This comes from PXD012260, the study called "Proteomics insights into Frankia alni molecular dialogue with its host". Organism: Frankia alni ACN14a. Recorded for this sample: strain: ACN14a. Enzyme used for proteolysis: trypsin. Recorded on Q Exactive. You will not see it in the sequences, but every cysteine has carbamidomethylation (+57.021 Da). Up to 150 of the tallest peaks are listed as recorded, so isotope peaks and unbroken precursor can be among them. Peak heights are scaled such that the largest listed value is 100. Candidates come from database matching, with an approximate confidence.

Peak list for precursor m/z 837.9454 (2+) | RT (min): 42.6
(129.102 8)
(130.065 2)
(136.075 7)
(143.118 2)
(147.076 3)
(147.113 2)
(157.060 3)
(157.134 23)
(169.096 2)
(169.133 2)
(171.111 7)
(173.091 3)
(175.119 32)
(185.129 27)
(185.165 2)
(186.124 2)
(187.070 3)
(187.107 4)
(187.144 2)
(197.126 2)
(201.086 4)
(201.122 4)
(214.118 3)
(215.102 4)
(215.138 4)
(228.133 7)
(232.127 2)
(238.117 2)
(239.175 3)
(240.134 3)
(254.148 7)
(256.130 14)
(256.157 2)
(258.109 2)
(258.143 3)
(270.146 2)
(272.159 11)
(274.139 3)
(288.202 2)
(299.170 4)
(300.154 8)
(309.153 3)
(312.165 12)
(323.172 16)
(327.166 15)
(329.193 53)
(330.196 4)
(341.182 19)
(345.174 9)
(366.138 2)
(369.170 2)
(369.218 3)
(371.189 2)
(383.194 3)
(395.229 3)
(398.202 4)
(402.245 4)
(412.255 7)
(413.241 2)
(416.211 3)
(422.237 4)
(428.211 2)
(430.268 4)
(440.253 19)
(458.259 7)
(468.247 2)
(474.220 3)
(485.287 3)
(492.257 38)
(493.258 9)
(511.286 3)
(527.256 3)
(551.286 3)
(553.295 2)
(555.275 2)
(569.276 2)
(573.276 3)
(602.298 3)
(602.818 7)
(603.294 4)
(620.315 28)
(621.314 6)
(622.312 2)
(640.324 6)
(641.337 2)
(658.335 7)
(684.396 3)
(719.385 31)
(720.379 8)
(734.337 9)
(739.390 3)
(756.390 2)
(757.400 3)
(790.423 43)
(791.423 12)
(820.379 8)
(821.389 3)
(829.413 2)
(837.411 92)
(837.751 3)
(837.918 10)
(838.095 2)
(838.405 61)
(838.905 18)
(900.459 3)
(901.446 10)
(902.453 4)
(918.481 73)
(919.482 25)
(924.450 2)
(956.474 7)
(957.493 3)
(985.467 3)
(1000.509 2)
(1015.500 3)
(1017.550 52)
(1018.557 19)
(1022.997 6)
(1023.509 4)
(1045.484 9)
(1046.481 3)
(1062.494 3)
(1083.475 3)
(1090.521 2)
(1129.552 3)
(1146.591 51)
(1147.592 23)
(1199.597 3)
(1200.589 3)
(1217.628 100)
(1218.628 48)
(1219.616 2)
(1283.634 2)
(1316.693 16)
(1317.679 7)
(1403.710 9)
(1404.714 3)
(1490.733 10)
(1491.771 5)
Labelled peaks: {"175.119": "y1 +R", "329.193": "y3 +PG", "492.257": "y4 +Y", "620.315": "y5 +Q", "719.385": "y6 +V", "790.423": "y7 +A", "918.481": "y8 +Q", "1017.550": "y9 +V", "1146.591": "y10 +E", "1217.628": "y11 +A", "1316.693": "y12 +V", "1403.710": "y13 +S", "185.129": "b2 +AL", "272.159": "b3 +S", "458.259": "b5 +SV", "658.335": "b7 +AE", "757.400": "b8 +V", "312.165": "y3-NH3", "603.294": "y5-NH3", "901.446": "y8-NH3", "1000.509": "y9-NH3", "1129.552": "y10-NH3", "1200.589": "y11-NH3", "254.148": "b3-H2O", "341.182": "b4-H2O", "440.253": "b5-H2O", "511.286": "b6-H2O", "640.324": "b7-H2O", "739.390": "b8-H2O", "157.134": "a2", "430.268": "a5", "143.118": "int VA-CO", "169.096": "int SV-H2O", "171.111": "int VA", "173.091": "int AE-CO", "187.107": "int SV", "201.086": "int AE", "201.122": "int LS", "228.133": "int VQ", "240.134": "int SVA-H2O", "256.130": "int SSV-H2O", "258.143": "int SVA", "274.139": "int SSV", "299.170": "int VQA", "300.154": "int VAE", "345.174": "int SSVA", "428.211": "int AEVQ", "136.075": "imm(Y)", "330.196": "y3 isotope", "493.258": "y4 isotope", "621.314": "y5 isotope", "622.312": "y5 2nd isotope", "791.423": "y7 isotope", "902.453": "y8-NH3 isotope", "919.482": "y8 isotope", "1018.557": "y9 isotope", "1147.592": "y10 isotope", "1218.628": "y11 isotope", "1404.714": "y13 isotope"}
Best match: ALSSVAEVQAVQYPGR
Match probability: 0.99
Alternative assignments: none in contention
Modifications: none; Theoretical neutral mass: 1673.8737 Da; Precursor error: +1.5 ppm; Bonds covered: 13 of 15; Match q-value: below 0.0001; Source protein: Thioesterase involved in non-ribosomal peptide biosynthesis (FRAAL3859, Q0RJ13); Protein positions: 44-59; Protein's organism: Frankia alni; Observed mass: 1673.876 Da; Residues the ladder does not order: A1-L2, P14-G15